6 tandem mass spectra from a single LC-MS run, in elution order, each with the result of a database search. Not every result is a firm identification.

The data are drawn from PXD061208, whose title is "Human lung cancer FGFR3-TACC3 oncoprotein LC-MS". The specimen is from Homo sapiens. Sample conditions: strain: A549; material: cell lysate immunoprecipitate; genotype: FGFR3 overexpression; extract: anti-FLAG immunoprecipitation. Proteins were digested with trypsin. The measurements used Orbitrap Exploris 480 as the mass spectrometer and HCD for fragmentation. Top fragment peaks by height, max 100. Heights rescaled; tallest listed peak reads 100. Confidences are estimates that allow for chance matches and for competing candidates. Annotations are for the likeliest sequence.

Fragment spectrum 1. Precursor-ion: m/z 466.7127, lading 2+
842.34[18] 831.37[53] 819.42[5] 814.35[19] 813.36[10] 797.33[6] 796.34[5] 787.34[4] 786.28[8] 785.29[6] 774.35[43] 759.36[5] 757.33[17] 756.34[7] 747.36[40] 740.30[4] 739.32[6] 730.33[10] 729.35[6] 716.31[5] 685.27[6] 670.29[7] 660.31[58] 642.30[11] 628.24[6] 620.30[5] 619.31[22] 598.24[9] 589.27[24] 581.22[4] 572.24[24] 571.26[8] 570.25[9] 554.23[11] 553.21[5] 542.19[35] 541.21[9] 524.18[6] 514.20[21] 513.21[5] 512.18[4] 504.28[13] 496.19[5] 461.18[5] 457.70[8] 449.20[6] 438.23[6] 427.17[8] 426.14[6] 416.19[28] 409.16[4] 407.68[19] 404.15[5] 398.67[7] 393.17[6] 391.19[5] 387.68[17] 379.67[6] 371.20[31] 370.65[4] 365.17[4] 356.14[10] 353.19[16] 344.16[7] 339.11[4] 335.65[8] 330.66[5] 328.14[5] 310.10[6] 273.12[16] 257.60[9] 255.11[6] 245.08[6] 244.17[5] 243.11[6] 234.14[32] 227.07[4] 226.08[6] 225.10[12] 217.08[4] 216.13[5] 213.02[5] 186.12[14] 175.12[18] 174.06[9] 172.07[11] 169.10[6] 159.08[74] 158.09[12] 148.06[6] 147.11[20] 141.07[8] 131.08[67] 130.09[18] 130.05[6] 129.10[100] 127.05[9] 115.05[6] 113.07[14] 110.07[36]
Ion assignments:
imm(H)	110.07
y1-H2O	129.10
y1-NH3	130.09
a2	131.08
b2-H2O	141.07
y1	147.11
b2	159.08
int GN	172.07
y2-H2O	216.13
int HS	225.10
y2	234.14
int GNA	243.11
b3-H2O	255.11
b3	273.12
int W[+31.9898]H-CO	328.14
y5++	330.66
b4	344.16
y3-H2O	353.19
int W[+31.9898]H	356.14
y3	371.20
y6++	387.68
int NAW[+31.9898]	404.15
y7-NH3++	407.68
y7++	416.19
int AW[+31.9898]H	427.17
prec-H2O++	457.70
int NAW[+31.9898]H	541.21
y4-H2O	571.26
y4-NH3	572.24
y4	589.27
y5-H2O	642.30
y5	660.31
y6-H2O	756.34
y6-NH3	757.33
y6	774.35
y7-H2O	813.36
y7-NH3	814.35
y7	831.37
Best match: TGNAW[+31.9898]HSK (prob. 0.90)
PTMs: dioxidation on W5
Elemental formula: C39H57N13O14
Error: -4.2 ppm
Share of listed intensity explained: 62%
Order not fixed by the main ion series: none

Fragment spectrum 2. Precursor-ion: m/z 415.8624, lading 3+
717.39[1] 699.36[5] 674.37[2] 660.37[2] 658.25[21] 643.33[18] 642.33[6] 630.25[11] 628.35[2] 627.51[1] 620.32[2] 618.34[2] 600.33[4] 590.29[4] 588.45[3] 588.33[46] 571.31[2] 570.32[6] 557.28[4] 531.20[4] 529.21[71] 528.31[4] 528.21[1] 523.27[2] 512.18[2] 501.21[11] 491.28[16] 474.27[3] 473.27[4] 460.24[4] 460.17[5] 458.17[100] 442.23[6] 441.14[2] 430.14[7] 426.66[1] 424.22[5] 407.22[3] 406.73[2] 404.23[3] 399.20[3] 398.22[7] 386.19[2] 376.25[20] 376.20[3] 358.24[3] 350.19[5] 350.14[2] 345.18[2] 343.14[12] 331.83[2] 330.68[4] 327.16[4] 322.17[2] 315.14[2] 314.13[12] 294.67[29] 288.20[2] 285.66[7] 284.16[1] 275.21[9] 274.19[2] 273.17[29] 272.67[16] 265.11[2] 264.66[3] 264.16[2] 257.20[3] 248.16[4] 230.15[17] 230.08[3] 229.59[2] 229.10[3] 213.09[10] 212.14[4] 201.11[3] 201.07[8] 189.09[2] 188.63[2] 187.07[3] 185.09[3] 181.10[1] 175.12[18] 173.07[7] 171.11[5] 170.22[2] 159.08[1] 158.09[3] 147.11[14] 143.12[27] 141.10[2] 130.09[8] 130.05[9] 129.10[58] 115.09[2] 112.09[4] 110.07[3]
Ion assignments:
y1-H2O	129.10
y1-NH3	130.09
y1	147.11
int PD-CO	185.09
y3++	188.63
int TK-H2O	212.14
int PD	213.09
b2-H2O	229.10
int TK	230.15
y2-H2O	257.20
y2	275.21
y5-H2O++	285.66
y5++	294.67
int PDT	314.13
int DTK-H2O	327.16
b3-H2O	343.14
int DTK	345.18
y6-H2O++	350.19
y3-H2O	358.24
y3	376.25
b4-NH3	441.14
int PDTK	442.23
b4	458.17
y4-H2O	473.27
y4	491.28
a5	501.21
b5-NH3	512.18
b5	529.21
y5-H2O	570.32
y5-NH3	571.31
y5	588.33
a6	630.25
b6	658.25
y6-H2O	699.36
Best match: M[+15.9949]VND[-18.0106]AEPDTKK (prob. 0.65); or M[+15.9949]VNDAE[-18.0106]PDTKK (prob. 0.05)
The doubt is over which residue is modified.

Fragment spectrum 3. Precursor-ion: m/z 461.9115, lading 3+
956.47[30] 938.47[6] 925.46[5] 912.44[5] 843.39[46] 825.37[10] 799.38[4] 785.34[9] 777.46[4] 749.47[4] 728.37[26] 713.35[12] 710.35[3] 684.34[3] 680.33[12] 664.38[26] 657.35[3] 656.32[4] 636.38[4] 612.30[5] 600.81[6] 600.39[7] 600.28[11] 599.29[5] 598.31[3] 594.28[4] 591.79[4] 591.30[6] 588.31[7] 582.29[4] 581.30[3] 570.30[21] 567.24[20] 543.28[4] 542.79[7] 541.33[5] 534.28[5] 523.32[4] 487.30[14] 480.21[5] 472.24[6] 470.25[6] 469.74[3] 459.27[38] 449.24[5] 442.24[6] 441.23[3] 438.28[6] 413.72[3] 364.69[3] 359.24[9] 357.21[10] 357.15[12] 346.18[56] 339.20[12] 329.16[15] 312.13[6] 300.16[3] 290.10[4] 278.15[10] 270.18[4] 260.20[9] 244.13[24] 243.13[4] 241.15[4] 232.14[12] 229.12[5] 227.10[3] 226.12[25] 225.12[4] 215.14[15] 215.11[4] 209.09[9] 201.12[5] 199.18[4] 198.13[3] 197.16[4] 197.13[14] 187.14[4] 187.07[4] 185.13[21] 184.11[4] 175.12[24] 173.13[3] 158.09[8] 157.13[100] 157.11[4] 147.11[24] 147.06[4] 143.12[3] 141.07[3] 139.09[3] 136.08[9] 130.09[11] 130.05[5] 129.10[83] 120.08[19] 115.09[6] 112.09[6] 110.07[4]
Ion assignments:
imm(R-NH3)	112.09
int GT[-18.0106]	141.07
y1-H2O	157.11
a2	157.13
y1-NH3	158.09
y1	175.12
b2	185.13
int LD-CO	201.12
y2-NH3	215.11
int EI-CO	215.14
int EI-H2O	225.12
int LD	229.12
y2	232.14
int EI	243.13
int DK	244.13
b3	300.16
y3-NH3	329.16
y3	346.18
int LDK	357.21
y7++	364.69
y4-NH3	442.24
y4	459.27
y9-H2O++	469.74
int DKLD	472.24
b5-H2O	523.32
y10-NH3++	534.28
b5	541.33
y10++	542.79
y5-H2O	570.30
y5	588.31
y11-H2O++	591.30
y11-NH3++	591.79
y7-H2O	710.35
y7	728.37
y8-H2O	825.37
y8	843.39
b9	925.46
y9-H2O	938.47
y9	956.47
Best match: ALDKLDGT[-18.0106]EINGR (prob. 0.75); or ALDKLDGTE[-18.0106]INGR (prob. 0.10)
The doubt is over which residue is modified.

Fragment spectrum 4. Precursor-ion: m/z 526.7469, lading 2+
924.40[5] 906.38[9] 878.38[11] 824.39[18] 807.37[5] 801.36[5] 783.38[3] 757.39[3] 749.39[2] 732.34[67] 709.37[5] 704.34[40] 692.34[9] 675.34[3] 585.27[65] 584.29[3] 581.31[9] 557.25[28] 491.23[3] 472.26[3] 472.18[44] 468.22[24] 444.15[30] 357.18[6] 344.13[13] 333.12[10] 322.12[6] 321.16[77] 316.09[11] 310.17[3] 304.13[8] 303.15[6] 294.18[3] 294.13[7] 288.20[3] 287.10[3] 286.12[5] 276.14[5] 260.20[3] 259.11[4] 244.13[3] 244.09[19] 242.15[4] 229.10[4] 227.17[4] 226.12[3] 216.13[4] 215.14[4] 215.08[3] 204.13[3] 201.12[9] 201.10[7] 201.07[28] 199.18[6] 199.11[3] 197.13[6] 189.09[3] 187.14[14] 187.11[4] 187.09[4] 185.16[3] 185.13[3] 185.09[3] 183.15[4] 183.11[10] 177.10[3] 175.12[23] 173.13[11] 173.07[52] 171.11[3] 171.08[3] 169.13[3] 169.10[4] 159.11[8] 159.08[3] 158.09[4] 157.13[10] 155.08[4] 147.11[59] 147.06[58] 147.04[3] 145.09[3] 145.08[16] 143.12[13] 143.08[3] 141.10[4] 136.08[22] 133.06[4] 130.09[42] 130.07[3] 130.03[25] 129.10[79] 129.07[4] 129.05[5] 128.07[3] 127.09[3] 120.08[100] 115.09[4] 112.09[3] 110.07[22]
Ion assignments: none made
Best match: no confident match

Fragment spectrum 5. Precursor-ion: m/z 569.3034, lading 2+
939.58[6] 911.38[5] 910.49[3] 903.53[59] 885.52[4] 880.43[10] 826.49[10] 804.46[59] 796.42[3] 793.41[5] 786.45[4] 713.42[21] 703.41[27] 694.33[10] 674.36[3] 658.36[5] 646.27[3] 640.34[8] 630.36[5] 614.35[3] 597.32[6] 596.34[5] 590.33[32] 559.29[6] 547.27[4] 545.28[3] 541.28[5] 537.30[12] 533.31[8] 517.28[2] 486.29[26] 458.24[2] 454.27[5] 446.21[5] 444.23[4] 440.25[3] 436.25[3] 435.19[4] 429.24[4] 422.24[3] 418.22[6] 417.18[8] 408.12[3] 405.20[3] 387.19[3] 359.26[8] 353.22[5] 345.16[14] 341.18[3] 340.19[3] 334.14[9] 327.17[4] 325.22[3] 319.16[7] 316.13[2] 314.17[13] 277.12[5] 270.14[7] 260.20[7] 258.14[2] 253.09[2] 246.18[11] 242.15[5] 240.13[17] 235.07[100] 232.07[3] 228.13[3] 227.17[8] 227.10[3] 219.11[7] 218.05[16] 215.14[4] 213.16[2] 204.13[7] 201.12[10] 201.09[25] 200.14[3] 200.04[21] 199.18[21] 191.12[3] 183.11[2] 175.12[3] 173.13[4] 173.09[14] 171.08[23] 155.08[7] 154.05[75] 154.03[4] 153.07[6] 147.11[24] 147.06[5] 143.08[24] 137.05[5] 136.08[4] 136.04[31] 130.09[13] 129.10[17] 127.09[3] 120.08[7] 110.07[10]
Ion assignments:
y1-H2O	129.10
y1-NH3	130.09
y1	147.11
b2-CH4SO	171.08
b2	235.07
y2	246.18
b3-CH4SO	270.14
b3-H2O	316.13
b3	334.14
int LGC[+71.0371]	345.16
y3	359.26
b4-H2O	417.18
b4	435.19
int GC[+71.0371]LV	444.23
int TLGC[+71.0371]	446.21
int LGC[+71.0371]L	458.24
y4	533.31
prec-CH4SO++	537.30
y5	590.33
y6	703.41
y7-H2O	786.45
y7	804.46
y8-H2O	885.52
y8	903.53
Best match: SM[+15.9949]VTLGC[+71.0371]LVK (prob. 0.90)

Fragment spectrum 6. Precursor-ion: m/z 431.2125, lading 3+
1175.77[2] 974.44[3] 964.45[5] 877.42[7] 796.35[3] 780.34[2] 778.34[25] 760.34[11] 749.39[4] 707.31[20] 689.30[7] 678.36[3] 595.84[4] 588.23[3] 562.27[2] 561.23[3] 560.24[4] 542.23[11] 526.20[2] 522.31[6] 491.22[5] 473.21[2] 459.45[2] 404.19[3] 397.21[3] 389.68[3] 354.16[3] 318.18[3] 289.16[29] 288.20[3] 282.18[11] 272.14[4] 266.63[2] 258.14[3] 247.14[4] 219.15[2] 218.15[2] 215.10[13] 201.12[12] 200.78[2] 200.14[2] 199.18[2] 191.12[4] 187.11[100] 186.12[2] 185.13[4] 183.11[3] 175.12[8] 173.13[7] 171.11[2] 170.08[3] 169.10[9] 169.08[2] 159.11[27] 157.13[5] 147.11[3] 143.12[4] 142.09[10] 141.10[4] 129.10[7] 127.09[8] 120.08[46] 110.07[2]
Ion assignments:
imm(F)	120.08
int VA-CO	143.12
int VA	171.11
int LS-CO	173.13
y1	175.12
int LS-H2O	183.11
a2	187.11
int LS	201.12
b2	215.10
int SVA	258.14
y2-NH3	272.14
y2	289.16
int VAF	318.18
y6++	354.16
y7++	389.68
b4-H2O	397.21
y3	404.19
y4-H2O	473.21
y4	491.22
y5-H2O	542.23
y5	560.24
y6-H2O	689.30
y6	707.31
y7-H2O	760.34
y7	778.34
y8	877.42
y9	964.45
Best match: DVLSVAFS[-18.0106]SDNR (prob. 0.80); or DVLSVAFSS[-18.0106]DNR (prob. 0.05)
The doubt is over which residue is modified.